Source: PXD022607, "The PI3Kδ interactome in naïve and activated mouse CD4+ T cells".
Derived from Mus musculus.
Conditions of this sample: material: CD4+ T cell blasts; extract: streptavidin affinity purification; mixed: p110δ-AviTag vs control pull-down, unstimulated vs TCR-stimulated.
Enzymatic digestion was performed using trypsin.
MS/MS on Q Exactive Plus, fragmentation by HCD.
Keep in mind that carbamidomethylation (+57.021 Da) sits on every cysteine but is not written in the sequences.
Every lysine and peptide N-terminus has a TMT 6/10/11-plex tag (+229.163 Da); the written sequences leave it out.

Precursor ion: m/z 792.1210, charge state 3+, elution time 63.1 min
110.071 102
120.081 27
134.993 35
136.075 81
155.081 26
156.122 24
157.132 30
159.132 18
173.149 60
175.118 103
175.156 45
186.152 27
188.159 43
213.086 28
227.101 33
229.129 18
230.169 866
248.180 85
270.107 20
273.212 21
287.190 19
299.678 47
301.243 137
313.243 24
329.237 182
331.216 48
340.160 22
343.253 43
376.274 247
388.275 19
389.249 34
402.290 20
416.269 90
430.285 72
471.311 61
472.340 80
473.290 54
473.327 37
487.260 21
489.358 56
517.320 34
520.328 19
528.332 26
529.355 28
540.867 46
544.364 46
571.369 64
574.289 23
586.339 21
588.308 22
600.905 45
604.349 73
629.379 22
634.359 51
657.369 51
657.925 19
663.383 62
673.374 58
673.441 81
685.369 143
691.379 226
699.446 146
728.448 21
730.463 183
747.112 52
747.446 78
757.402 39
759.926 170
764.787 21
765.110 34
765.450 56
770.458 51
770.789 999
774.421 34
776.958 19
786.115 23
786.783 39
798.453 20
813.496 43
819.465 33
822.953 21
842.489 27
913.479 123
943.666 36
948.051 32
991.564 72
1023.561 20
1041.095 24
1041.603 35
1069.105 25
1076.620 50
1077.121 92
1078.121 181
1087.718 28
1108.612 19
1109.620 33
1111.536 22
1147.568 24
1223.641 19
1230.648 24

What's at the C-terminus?
Lysine, K.

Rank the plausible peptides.
- VSGPDLDM(+15.99)NLKGPSLK, probability 99%

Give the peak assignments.
precursor-64^3 (770.789); intact tag (230.169); y1 (376.274); y5 (730.463); b1 (329.237); b5 (685.369); a1 (301.243); b7 (913.479); b2 (416.269); y4 (673.441); y15-64^2 (991.564); y2 (489.358); b3 (473.290); a6 (770.458); y6^2 (544.364); y7^2 (600.905); y6 (1087.718); precursor-18^3 (786.115); b11^2 (822.953); b6 (798.453); y15^2 (1023.561); int(GPD) (270.107); b10-64 (1223.641); y8^2 (657.925); a2 (388.275)

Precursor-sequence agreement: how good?
theoretical_mz=792.1255; error=-5.7 ppm.

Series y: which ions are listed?
y1, y2, y4, y5, y6, y7, y8 and y15.

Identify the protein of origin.
AHNAK nucleoprotein (Ahnak, E9Q616), residues 5077 to 5092.

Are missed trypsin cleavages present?
Yes, 1: after K11.